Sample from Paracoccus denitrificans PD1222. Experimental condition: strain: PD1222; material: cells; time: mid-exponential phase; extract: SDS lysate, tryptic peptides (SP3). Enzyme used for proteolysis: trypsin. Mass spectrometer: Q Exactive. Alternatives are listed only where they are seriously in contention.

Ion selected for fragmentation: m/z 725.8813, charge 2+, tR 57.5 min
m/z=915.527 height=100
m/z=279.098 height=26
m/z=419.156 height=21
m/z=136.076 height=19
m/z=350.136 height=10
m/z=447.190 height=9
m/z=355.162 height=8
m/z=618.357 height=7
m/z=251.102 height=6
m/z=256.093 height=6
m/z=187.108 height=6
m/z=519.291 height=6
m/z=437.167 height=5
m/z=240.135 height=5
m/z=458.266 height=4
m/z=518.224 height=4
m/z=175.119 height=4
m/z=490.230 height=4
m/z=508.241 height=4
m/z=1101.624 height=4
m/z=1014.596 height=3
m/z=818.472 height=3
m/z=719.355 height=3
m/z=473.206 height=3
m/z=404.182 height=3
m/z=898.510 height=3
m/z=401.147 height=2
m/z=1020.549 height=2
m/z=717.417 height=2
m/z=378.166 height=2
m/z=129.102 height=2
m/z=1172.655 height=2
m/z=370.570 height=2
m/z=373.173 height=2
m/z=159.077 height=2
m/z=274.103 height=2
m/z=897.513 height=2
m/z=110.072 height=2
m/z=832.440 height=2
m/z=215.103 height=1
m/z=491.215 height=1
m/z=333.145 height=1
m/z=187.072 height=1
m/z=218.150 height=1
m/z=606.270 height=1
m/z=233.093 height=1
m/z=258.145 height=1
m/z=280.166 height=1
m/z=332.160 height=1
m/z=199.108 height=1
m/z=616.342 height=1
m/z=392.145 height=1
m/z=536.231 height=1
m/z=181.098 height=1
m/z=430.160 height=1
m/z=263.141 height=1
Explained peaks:
175.119: y1 +R
519.291: y5
618.357: y6 +V
717.417: y7 +V
818.472: y8 +T
915.527: y9 +P
458.266: y9 2+
1014.596: y10 +V
1101.624: y11 +S
1172.655: y12 +A
279.098: b2 +YD
350.136: b3 +A
437.167: b4 +S
536.231: b5 +V
897.513: y9-H2O
419.156: b4-H2O
518.224: b5-H2O
251.102: a2
508.241: a5
159.077: internal AS
181.098: internal PT-H2O
187.072: internal DA
187.108: internal SV
199.108: internal PT
240.135: internal ASV-H2O
256.093: internal DAS-H2O
258.145: internal ASV
274.103: internal DAS
373.173: internal DASV
136.076: immonium Y
Call: YDASVPTVVGTVSR
Probability correct: 99%
Next best: n/a
Chemical formula: C63H103N17O22 | Theoretical neutral mass: 1449.7464 Da | Error: +1.2 ppm | Intensity explained: 82% | Bond coverage: 9 of 13 | Protein: Methionine synthase (B12-independent) (Pden_1355, A1B1R3) | Location: 94-107